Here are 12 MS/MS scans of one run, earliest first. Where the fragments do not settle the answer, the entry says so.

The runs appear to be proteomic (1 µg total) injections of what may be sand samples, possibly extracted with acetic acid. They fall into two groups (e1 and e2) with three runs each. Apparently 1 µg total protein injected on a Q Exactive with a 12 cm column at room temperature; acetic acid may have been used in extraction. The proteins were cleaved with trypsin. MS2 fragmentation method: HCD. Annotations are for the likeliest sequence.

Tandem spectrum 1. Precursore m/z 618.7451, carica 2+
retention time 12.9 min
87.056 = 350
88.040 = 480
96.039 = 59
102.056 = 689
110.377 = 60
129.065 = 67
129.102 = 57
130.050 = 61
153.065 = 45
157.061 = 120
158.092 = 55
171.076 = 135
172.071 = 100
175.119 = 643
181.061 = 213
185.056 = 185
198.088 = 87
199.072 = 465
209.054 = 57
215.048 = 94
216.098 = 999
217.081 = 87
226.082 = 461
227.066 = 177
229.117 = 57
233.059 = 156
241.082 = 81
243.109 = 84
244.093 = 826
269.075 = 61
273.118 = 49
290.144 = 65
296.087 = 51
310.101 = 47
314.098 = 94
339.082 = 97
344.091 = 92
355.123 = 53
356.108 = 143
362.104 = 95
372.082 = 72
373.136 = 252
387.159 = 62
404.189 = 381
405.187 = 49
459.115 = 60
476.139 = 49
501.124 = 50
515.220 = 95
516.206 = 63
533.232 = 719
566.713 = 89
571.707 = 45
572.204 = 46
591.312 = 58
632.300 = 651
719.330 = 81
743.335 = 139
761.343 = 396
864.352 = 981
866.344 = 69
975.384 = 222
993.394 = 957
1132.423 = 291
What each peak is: 175.12 [y1 +R], 290.14 [y2 +D], 404.19 [y3 +N], 533.23 [y4 +E], 632.30 [y5 +V], 761.34 [y6 +E], 864.35 [y7 +C], 993.39 [y8 +E], 244.09 [b2 +NE], 373.14 [b3 +E], 158.09 [y1-NH3], 273.12 [y2-NH3], 387.16 [y3-NH3], 515.22 [y4-H2O], 516.21 [y4-NH3], 743.34 [y6-H2O], 975.38 [y8-H2O], 226.08 [b2-H2O], 227.07 [b2-NH3], 355.12 [b3-H2O], 356.11 [b3-NH3], 459.12 [b4-NH3], 87.06 [a1], 216.10 [a2], 215.05 [internal EC-H2O], 229.12 [internal EV], 233.06 [internal EC], 344.09 [internal EEC-H2O], 362.10 [internal EEC], 88.04 [D immonium], 102.06 [E immonium]
Ranked matches:
1. NEECEVENDR	0.99

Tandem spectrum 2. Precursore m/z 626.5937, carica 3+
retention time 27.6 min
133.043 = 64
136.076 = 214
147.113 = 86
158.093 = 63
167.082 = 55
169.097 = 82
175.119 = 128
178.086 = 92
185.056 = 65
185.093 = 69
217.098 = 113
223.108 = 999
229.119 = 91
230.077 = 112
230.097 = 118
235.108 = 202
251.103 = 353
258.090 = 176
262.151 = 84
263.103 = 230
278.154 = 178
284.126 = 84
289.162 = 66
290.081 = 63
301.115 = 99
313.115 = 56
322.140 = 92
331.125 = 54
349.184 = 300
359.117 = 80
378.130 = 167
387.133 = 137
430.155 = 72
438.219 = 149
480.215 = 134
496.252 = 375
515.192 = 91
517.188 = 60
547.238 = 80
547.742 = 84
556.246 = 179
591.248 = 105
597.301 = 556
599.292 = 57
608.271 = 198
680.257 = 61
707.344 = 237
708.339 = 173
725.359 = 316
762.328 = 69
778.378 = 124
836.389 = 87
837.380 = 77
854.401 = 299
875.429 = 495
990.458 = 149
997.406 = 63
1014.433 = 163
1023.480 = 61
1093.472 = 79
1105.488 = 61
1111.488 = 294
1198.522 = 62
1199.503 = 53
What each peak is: 175.12 [y1 +R], 262.15 [y2 +S], 349.18 [y3 +S], 496.25 [y4 +F], 597.30 [y5 +T], 725.36 [y6 +Q], 854.40 [y7 +E], 1014.43 [y8 +C[Carbamidomethyl]], 1111.49 [y9 +P], 556.25 [y9^2+], 1198.52 [y10 +S], 251.10 [b2 +SY], 322.14 [b3 +A], 680.26 [b6 +N[Deamidated]NE], 158.09 [y1-NH3], 707.34 [y6-H2O], 708.34 [y6-NH3], 836.39 [y7-H2O], 837.38 [y7-NH3], 997.41 [y8-NH3], 1093.47 [y9-H2O], 547.24 [y9-H2O^2+], 591.25 [y10-NH3^2+], 223.11 [a2], 167.08 [internal SP-H2O], 185.09 [internal SP], 230.08 [internal N[Deamidated]N], 230.10 [internal PC[Carbamidomethyl]-CO], 235.11 [internal YA], 258.09 [internal PC[Carbamidomethyl]], 290.08 [internal C[Carbamidomethyl]E], 301.12 [internal AN[Deamidated]N], 313.12 [internal NES-H2O], 331.13 [internal NES], 359.12 [internal N[Deamidated]NE], 387.13 [internal PC[Carbamidomethyl]E], 430.16 [internal AN[Deamidated]NE], 515.19 [internal PC[Carbamidomethyl]EQ], 133.04 [C(cam) immonium], 136.08 [Y immonium], 547.74 [y9-H2O^2+ isotope]
Ranked matches:
1. SYAN[Deamidated]NESPC[Carbamidomethyl]EQTFSSR	0.50
2. SYANN[Deamidated]ESPC[Carbamidomethyl]EQTFSSR	0.45

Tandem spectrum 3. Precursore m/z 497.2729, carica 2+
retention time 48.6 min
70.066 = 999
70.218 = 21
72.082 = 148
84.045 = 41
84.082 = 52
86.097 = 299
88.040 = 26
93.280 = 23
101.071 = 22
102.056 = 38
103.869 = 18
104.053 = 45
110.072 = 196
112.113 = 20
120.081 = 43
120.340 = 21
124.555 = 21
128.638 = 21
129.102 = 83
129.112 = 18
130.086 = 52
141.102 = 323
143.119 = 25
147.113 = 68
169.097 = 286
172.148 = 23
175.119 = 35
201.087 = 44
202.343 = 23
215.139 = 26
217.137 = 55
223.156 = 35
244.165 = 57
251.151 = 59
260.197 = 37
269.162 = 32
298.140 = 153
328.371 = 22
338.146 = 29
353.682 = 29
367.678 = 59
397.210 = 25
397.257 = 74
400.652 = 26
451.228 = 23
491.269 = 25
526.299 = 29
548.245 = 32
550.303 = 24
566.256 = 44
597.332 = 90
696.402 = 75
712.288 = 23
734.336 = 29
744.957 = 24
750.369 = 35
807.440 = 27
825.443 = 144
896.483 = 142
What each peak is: 147.11 [y1 +K], 260.20 [y2 +L], 397.26 [y3 +H], 526.30 [y4 +E], 597.33 [y5 +A], 696.40 [y6 +V], 825.44 [y7 +E], 896.48 [y8 +A], 169.10 [b2 +PA], 298.14 [b3 +E], 397.21 [b4 +V], 734.34 [b7 +AEH], 367.68 [b7^2+], 129.10 [y1-H2O], 130.09 [y1-NH3], 807.44 [y7-H2O], 141.10 [a2], 201.09 [internal AE], 223.16 [internal HL-CO], 251.15 [internal HL], 338.15 [internal AEH], 451.23 [internal AEHL], 70.07 [P immonium], 72.08 [V immonium], 84.05 [E-H2O immonium], 84.08 [K-NH3 immonium], 86.10 [L/I immonium], 102.06 [E immonium], 110.07 [H immonium]
Ranked matches:
1. PAEVAEHLK	0.99

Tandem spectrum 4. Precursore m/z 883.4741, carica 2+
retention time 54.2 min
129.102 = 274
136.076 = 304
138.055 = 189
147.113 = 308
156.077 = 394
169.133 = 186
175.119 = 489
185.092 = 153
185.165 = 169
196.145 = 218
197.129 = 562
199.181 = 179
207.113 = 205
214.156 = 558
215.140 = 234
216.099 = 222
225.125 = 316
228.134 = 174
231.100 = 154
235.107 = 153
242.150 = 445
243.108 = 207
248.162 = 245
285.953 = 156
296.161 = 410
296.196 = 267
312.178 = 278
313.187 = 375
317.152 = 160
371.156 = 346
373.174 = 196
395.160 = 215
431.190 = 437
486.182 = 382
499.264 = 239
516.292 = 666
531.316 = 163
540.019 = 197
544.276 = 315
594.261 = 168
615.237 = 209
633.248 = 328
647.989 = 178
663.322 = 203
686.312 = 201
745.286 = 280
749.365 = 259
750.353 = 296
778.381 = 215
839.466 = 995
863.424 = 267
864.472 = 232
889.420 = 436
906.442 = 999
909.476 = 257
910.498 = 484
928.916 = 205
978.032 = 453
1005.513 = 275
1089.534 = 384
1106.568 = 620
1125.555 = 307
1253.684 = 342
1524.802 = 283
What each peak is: 156.08 [y1 +H], 243.11 [y2 +S], 431.19 [y4 +ST], 544.28 [y5 +L], 839.47 [y8 +PVV], 910.50 [y9 +A], 1253.68 [y12 +TEL], 1524.80 [y15 +AAE], 242.15 [b2 +QL], 313.19 [b3 +A], 225.13 [b2-NH3], 296.16 [b3-NH3], 909.48 [b9-H2O], 1106.57 [b11-NH3], 214.16 [a2], 296.20 [internal PVV], 373.17 [internal AAET]
Ranked matches:
1. QLAAETELAPVVLSTSH	0.99

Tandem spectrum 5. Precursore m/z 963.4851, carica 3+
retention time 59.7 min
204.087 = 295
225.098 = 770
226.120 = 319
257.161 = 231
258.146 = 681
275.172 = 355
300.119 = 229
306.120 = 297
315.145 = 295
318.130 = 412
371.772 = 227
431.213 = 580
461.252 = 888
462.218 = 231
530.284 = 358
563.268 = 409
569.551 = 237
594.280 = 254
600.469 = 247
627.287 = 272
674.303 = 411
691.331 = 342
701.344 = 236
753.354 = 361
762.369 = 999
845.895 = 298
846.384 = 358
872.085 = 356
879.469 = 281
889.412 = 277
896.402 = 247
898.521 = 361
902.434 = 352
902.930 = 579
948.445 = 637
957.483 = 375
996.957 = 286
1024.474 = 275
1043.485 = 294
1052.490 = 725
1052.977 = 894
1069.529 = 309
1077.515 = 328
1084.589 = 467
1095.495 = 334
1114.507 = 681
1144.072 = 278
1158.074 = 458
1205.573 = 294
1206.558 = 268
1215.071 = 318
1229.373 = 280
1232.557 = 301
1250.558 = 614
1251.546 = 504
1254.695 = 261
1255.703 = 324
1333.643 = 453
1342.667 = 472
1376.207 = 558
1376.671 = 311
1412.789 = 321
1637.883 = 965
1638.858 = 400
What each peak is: 275.17 [y2 +QK], 461.25 [y3 +W], 898.52 [y8], 1084.59 [y9 +W], 1254.70 [y11 +GI], 1412.79 [y13 +SA], 1637.88 [y15 +PQ], 225.10 [b2 +HS], 753.35 [b7], 1250.56 [b12], 674.30 [b13^2+ +P], 845.90 [b17^2+], 902.43 [b18^2+ +I], 1052.49 [b21^2+ +WGG], 257.16 [y2-H2O], 258.15 [y2-NH3], 879.47 [y16-NH3^2+], 1095.50 [b11-H2O], 1232.56 [b12-H2O], 1043.49 [b21-H2O^2+], 1205.57 [b24-NH3^2+], 957.48 [precursor-NH3^3+], 300.12 [internal SET-H2O], 318.13 [internal SET], 902.93 [b18^2+ isotope], 1255.70 [y11 isotope]
Ranked matches:
1. HSETGLQGMTAHPQSAGIWGGPLLWQK at M+1	0.90

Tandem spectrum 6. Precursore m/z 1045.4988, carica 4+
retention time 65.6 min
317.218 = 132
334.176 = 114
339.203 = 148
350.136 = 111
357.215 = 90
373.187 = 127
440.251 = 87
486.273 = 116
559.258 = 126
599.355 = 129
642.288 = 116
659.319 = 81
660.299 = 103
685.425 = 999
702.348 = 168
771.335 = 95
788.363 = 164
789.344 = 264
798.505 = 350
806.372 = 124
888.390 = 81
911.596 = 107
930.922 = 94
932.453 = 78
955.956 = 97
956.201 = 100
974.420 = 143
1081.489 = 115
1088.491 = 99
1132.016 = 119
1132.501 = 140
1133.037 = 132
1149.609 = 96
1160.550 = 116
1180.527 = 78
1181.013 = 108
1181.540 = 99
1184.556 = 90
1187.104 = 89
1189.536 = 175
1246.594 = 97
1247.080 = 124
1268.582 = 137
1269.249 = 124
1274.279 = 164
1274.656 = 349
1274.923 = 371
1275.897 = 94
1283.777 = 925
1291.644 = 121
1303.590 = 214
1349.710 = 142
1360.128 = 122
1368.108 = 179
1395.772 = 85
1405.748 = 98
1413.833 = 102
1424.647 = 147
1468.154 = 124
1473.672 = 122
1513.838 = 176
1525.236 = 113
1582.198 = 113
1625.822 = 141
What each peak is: 702.35 [y8], 932.45 [y10 +TE], 1473.67 [y15], 930.92 [y18^2+ +SHY], 974.42 [y19^2+ +S], 1081.49 [y21^2+ +TI], 1132.02 [y22^2+ +T], 1189.54 [y23^2+ +D], 1303.59 [y25^2+ +N[Deamidated]L], 1368.11 [y26^2+ +E], 1424.65 [y27^2+ +L], 1468.15 [y28^2+ +S], 357.22 [b4], 1180.53 [y23-H2O^2+], 1181.01 [y23-NH3^2+], 339.20 [b4-H2O], 660.30 [internal PTEFGQ]
Ranked matches:
1. AATLPTEFGQNLSLEN[Deamidated]LDTTISSHYSEHSTTESGTAGGPR at M+1	0.75
2. AATLPTEFGQNLSLENLDTTISSHYSEHSTTESGTAGGPR at M+2	0.10

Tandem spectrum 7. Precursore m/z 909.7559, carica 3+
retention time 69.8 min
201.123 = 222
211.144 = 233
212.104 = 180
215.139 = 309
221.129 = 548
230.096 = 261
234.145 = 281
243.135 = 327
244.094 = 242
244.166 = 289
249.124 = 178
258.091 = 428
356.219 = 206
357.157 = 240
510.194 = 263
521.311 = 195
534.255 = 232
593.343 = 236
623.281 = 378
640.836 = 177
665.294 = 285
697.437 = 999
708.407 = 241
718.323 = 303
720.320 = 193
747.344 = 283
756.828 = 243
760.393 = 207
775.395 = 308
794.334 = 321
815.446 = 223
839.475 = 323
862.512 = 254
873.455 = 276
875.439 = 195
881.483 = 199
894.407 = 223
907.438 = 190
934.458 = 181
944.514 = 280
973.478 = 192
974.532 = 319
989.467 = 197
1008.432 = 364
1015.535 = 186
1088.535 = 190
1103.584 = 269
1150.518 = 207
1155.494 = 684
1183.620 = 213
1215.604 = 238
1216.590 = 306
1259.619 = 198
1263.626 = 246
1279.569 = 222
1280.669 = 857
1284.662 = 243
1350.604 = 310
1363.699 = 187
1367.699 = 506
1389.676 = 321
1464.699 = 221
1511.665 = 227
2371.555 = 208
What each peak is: 234.15 [y2 +SK], 534.26 [y5 +NGE], 665.29 [y6 +M], 794.33 [y7 +E], 1008.43 [y9 +DV], 1155.49 [y10 +F], 1511.67 [y13 +PC[Carbamidomethyl]V], 873.46 [b10], 1215.60 [b13 +VNE]
Ranked matches:
1. AFGAGLEGGIVNEPC[Carbamidomethyl]VFDVEMNGESK at M+1	0.90

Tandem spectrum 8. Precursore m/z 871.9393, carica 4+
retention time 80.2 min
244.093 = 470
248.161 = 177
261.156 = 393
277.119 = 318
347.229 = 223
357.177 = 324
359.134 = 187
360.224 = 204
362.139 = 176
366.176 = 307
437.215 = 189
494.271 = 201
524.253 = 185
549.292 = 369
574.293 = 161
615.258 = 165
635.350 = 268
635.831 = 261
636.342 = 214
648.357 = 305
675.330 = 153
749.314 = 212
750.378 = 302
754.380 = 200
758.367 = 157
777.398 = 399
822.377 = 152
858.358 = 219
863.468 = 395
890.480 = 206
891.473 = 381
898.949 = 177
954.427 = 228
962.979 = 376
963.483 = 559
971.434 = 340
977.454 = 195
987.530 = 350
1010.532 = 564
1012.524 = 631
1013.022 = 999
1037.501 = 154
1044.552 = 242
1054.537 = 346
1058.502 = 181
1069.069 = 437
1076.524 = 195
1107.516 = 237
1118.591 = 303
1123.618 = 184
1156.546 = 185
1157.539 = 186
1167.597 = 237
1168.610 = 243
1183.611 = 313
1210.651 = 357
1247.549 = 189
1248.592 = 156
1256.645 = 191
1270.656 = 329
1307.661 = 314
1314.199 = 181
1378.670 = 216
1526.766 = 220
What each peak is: 248.16 [y2 +TK], 347.23 [y3 +V], 549.29 [y5 +SD], 648.36 [y6 +V], 777.40 [y7 +E], 890.48 [y8 +L], 987.53 [y9 +P], 494.27 [y9^2+], 1044.55 [y10 +G], 1270.66 [y12 +PE], 635.83 [y12^2+], 898.95 [y17^2+], 962.98 [y18^2+ +Q], 1012.52 [y19^2+ +V], 1069.07 [y20^2+ +I], 1118.59 [y21^2+ +V], 1256.65 [y23^2+ +FE], 244.09 [b2 +NE], 357.18 [b3 +L], 858.36 [b8], 971.43 [b9 +I], 1247.55 [b11 +FE], 1248.59 [b23^2+], 754.38 [y15-H2O^2+], 1526.77 [y28-NH3^2+], 277.12 [internal FE], 963.48 [y18^2+ isotope], 1013.02 [y19^2+ isotope]
Ranked matches:
1. NELGEDEAIFEVIVQDRPSAPEGPLEVSDVTK at M+2	0.99

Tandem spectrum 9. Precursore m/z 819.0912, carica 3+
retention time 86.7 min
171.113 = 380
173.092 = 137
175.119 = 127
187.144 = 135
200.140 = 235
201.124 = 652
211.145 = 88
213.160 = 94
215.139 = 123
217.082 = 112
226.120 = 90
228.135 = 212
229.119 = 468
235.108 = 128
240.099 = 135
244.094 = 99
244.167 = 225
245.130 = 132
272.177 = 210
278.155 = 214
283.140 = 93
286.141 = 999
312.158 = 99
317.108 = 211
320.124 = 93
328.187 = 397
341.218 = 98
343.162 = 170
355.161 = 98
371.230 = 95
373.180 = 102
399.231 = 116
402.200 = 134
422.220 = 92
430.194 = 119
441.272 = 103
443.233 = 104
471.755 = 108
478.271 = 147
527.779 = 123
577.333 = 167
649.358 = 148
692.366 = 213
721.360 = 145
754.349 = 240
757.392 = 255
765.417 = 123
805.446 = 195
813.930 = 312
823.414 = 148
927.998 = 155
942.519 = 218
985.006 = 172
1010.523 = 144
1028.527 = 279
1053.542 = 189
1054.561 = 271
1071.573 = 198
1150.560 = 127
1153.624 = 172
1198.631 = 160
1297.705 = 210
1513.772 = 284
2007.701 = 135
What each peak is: 278.16 [y2 +MK], 478.27 [y4 +SL], 577.33 [y5 +V], 692.37 [y6 +D], 805.45 [y7 +I], 942.52 [y8 +H], 471.76 [y8^2+], 1198.63 [y10 +QQ], 1297.71 [y11 +V], 649.36 [y11^2+], 1513.77 [y13 +SE], 757.39 [y13^2+], 813.93 [y14^2+ +L], 985.01 [y17^2+ +DNI], 171.11 [b2 +GI], 286.14 [b3 +D], 399.23 [b4 +L], 1028.53 [b10], 1053.54 [y9-NH3], 1010.52 [b10-H2O], 371.23 [a4], 200.14 [internal NI-CO], 201.12 [internal LS], 217.08 [internal SE], 228.14 [internal NI], 229.12 [internal ID], 245.13 [internal LM], 317.11 [internal SDN], 328.19 [internal IDV], 341.22 [internal NIL], 343.16 [internal DNI], 430.19 [internal LSDN]
Ranked matches:
1. GIDLSDNILSEVQQHIDVSLMK at M+1	0.98

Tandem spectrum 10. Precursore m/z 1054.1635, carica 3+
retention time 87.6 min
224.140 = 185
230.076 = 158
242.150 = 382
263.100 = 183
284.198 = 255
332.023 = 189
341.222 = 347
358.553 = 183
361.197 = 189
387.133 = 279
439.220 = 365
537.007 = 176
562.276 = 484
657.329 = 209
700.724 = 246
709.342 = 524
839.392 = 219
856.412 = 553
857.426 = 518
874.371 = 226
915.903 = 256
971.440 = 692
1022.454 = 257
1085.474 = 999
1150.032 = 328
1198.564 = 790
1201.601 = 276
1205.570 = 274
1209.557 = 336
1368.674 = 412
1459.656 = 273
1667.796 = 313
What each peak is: 361.20 [y2 +WR], 562.28 [y4 +SN], 709.34 [y5 +F], 856.41 [y6 +F], 971.44 [y7 +D], 1085.47 [y8 +N], 1198.56 [y9 +L], 1368.67 [y11 +GL], 242.15 [b2 +QL], 341.22 [b3 +V], 839.39 [y6-NH3], 224.14 [b2-H2O], 439.22 [b4-NH3], 657.33 [b6-NH3], 915.90 [b18-NH3^2+], 230.08 [internal ND], 284.20 [internal GLL]
Ranked matches:
1. QLVDFAVTHGSYDGGDQGLLNDFFSNWR at M+2	0.90

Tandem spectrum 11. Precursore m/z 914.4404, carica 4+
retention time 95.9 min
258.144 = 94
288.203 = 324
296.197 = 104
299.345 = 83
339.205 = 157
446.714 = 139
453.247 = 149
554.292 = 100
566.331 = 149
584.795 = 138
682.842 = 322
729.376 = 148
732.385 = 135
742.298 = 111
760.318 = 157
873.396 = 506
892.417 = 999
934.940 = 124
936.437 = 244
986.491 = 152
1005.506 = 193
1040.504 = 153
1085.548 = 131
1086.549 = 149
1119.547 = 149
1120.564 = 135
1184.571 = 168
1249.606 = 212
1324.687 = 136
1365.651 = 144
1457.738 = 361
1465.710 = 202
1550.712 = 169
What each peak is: 1249.61 [y10], 934.94 [y17^2+], 1184.57 [y22^2+], 760.32 [b8], 873.40 [b9 +I], 986.49 [b10 +L], 1085.55 [b11 +V], 258.14 [y2-NH3], 742.30 [b8-H2O], 1324.69 [b14-H2O], 1086.55 [b11 isotope]
Ranked matches:
1. DPGTSSTNILVTVGVDDIAAFDGSASSYMHQLQQK at M+2	0.60

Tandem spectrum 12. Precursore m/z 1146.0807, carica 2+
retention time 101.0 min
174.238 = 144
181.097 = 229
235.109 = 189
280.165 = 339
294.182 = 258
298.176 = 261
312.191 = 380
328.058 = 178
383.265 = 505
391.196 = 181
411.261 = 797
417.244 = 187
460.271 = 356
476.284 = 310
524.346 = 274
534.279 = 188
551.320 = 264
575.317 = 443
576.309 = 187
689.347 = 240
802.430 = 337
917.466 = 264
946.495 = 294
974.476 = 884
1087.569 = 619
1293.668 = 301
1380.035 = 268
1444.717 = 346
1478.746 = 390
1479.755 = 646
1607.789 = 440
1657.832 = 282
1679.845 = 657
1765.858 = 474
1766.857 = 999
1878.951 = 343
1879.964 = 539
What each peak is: 460.27 [y4], 689.35 [y6 +ND], 802.43 [y7 +L], 917.47 [y8 +D], 974.48 [y9 +G], 1087.57 [y10 +I], 1444.72 [y13 +EDI], 1657.83 [y15 +NV], 235.11 [b2 +FS], 391.20 [b4 +VG]
Ranked matches:
1. FSVGIENVEDIIGDLNDALEK at M+1	0.99